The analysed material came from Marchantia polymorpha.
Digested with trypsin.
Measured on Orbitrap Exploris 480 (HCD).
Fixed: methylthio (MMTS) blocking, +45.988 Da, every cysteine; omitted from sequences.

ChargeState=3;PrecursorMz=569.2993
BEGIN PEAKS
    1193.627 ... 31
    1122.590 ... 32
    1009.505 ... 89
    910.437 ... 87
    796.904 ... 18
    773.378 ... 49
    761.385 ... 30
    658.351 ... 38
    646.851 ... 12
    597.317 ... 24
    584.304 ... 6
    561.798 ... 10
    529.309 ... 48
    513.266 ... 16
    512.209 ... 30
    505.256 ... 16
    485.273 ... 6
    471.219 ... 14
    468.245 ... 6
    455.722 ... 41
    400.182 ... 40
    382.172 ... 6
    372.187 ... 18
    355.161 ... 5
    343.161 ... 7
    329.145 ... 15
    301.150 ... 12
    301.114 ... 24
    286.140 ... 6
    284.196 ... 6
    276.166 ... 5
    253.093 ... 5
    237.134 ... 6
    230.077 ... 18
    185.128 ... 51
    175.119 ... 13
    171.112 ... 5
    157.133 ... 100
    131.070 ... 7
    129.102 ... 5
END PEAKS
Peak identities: 175.119 = y1, 276.166 = y2, 529.309 = y5, 658.351 = y6, 773.378 = y7, 910.437 = y8, 455.722 = y8(2+), 1009.505 = y9, 505.256 = y9(2+), 1122.590 = y10, 561.798 = y10(2+), 1193.627 = y11, 597.317 = y11(2+), 646.851 = y12(2+), 761.385 = y15(2+), 796.904 = y16(2+), 185.128 = b2, 513.266 = b6, 584.304 = b7, 157.133 = a2, 485.273 = a6, 171.112 = VA internal, 230.077 = GGD internal, 237.134 = VH internal, 253.093 = HD internal, 284.196 = VAI internal, 286.140 = DVA internal, 301.114 = AGGD internal, 329.145 = GGDV internal, 343.161 = GDVA internal
Possible identities: {"LAGGDVAIVHDEPGVTR": "99%"}
Mods: none
Chemical formula: C73H120N22O25
Monoisotopic mass: 1704.8795 Da
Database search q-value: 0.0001
Neutral mass: 1704.876 Da
Residues the ladder does not order: G3-D5, P13-V15